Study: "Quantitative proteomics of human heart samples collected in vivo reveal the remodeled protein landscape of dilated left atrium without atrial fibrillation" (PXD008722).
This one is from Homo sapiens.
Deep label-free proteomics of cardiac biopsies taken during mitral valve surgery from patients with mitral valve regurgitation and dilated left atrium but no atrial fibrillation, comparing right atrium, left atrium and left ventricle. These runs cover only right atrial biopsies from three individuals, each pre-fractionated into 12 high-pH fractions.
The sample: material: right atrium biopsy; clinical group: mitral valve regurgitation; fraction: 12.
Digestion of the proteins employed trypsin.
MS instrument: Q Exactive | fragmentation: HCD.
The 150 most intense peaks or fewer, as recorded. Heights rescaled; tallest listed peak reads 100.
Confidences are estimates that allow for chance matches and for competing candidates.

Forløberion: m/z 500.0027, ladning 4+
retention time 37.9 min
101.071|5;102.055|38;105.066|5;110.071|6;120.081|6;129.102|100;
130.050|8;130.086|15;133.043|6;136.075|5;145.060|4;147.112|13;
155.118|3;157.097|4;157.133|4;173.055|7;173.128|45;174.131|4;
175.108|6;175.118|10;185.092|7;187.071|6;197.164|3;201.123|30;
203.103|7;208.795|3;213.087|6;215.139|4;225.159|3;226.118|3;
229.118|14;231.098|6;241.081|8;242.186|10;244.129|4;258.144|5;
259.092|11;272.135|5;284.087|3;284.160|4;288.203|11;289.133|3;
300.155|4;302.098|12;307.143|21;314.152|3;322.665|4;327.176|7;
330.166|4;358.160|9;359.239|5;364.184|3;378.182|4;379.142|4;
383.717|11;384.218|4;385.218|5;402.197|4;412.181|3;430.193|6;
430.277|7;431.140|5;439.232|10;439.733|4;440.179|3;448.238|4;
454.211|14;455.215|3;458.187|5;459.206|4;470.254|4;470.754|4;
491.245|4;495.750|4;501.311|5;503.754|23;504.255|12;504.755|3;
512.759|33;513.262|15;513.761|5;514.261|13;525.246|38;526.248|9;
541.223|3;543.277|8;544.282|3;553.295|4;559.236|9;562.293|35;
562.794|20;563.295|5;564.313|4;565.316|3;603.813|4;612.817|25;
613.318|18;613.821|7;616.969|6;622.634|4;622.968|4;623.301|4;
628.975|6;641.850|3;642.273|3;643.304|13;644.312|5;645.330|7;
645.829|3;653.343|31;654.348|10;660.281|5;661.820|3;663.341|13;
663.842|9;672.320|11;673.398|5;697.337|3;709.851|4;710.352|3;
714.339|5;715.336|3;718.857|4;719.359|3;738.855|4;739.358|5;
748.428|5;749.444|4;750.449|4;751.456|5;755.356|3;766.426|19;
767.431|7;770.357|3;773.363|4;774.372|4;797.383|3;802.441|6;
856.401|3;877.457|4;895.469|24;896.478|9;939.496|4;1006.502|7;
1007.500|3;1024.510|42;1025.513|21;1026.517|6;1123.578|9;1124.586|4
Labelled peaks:
147.112 y1
307.143 y2
454.211 y3
525.246 y4
653.343 y5
327.176 y5^2
766.426 y6
383.717 y6^2
895.469 y7
448.238 y7^2
1024.510 y8
512.759 y8^2
1123.578 y9
562.293 y9^2
612.817 y10^2
663.341 y11^2
242.186 b2
543.277 b5
672.320 b6
773.363 b7
129.102 y1-H2O
130.086 y1-NH3
289.133 y2-H2O
877.457 y7-H2O
439.232 y7-H2O^2
1006.502 y8-H2O
503.754 y8-H2O^2
603.813 y10-H2O^2
718.857 y12-H2O^2
225.159 b2-NH3
755.356 b7-H2O
378.182 b7-H2O^2
856.401 b8-H2O
495.750 precursor-NH3^4
145.060 int. DG-CO
173.055 int. DG
173.128 int. TV-CO
175.108 int. TT-CO
185.092 int. TT-H2O
187.071 int. GE
201.123 int. TV
203.103 int. TT
213.087 int. ET-H2O
229.118 int. VE
231.098 int. ET
241.081 int. EE-H2O
244.129 int. KD
259.092 int. EE
284.087 int. DGE-H2O
302.098 int. DGE
330.166 int. TVE
358.160 int. VEE
379.142 int. AFC(+57.02)
430.193 int. KDGE
431.140 int. DGEE
459.206 int. TVEE
102.055 imm. E
120.081 imm. F
133.043 imm. C(cam)
174.131 int. TV-CO M+1
384.218 y6^2 M+1
439.733 y7-H2O^2 M+1
455.215 y3 M+1
504.255 y8-H2O^2 M+1
504.755 y8-H2O^2 M+2
513.262 y8^2 M+1
513.761 y8^2 M+2
526.248 y4 M+1
544.282 b5 M+1
562.794 y9^2 M+1
563.295 y9^2 M+2
613.318 y10^2 M+1
613.821 y10^2 M+2
654.348 y5 M+1
663.842 y11^2 M+1
719.359 y12-H2O^2 M+1
767.431 y6 M+1
774.372 b7 M+1
896.478 y7 M+1
1007.500 y8-H2O M+1
1025.513 y8 M+1
1026.517 y8 M+2
1124.586 y9 M+1
Peptide matches:
1) LKDGEETTVEEIKAFC(+57.02)K: almost certain, 99%
Mass error: -0.3 ppm | Backbone bonds with an ion: 13 of 16 | Taxon: Homo sapiens | Measured neutral mass: 1995.982 Da | Order taken from the database: L1-K2, D3-E5